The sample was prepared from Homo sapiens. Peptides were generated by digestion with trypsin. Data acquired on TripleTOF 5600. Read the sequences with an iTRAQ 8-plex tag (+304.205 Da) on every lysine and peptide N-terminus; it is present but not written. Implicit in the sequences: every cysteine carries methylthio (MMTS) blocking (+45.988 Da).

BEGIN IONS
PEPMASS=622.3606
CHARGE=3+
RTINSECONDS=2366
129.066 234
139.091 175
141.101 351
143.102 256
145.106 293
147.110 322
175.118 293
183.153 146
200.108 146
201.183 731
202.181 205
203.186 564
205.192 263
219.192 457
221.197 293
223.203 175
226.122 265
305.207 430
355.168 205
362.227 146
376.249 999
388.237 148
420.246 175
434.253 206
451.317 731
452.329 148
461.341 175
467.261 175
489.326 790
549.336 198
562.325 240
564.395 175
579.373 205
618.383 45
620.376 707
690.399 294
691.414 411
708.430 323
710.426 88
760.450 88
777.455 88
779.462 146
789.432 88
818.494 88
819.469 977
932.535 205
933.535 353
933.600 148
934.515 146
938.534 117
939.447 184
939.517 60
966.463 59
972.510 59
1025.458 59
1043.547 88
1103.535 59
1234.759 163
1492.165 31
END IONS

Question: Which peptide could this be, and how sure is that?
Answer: AIMAQLPQEQK (99%)

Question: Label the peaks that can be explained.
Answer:
451.317 y_1
579.373 y_2
708.430 y_3
933.535 y_5
467.261 y_5++
376.249 b_1
489.326 b_2
620.376 b_3
691.414 b_4
819.469 b_5
690.399 y_3-H2O
461.341 a_2

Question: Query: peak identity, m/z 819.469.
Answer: Ion b_5 is the peak at m/z 819.469: the first 5 residues (AIMAQ), charge 1+.

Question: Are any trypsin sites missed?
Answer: There are none.

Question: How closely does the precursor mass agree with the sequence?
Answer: By calculation the m/z is 622.3640, which means an error of -5.5 ppm.

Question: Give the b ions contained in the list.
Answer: b1, b2, b3, b4 and b5.